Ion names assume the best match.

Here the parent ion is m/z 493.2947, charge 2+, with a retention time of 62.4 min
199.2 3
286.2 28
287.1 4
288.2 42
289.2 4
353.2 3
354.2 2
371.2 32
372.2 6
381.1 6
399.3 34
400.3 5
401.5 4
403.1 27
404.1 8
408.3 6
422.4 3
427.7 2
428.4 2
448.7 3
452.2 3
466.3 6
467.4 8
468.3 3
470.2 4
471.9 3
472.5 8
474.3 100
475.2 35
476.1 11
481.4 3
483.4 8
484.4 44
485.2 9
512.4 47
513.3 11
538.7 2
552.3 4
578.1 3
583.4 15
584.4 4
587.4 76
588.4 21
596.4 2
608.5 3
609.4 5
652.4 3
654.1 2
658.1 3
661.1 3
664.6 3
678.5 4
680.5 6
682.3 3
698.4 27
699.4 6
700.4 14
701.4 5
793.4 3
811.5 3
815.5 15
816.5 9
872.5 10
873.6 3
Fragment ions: b3 (286.2), y2 (288.2), b4 (399.3), b4 13C (400.3), y3 (403.1), y3 13C (404.1), y7++ (408.3), y4 (474.3), y4 13C (475.2), p-H2O++ (484.4), b5 (512.4), b5 13C (513.3), b6 (583.4), b6 13C (584.4), y5 (587.4), y5 13C (588.4), b7 (698.4), b7 13C (699.4), y6 (700.4), y6 13C (701.4), b8 (811.5), y7 (815.5), y7 13C (816.5), y8 (872.5), y8 13C (873.6)
Top candidate: LGDLLADIR [99%]
Modifications: none | Mass error: +14.6 ppm | Matched intensity: 76% | Backbone bonds with an ion: 8 of 8 | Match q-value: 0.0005

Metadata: Sample details: organism: Azotobacter chroococcum; strain: NCIMB 8003; material: cells. The enzyme used for digestion was trypsin. Note that the data were acquired on Orbitrap Fusion with CID fragmentation. Fragment tolerance: 0.5 m/z.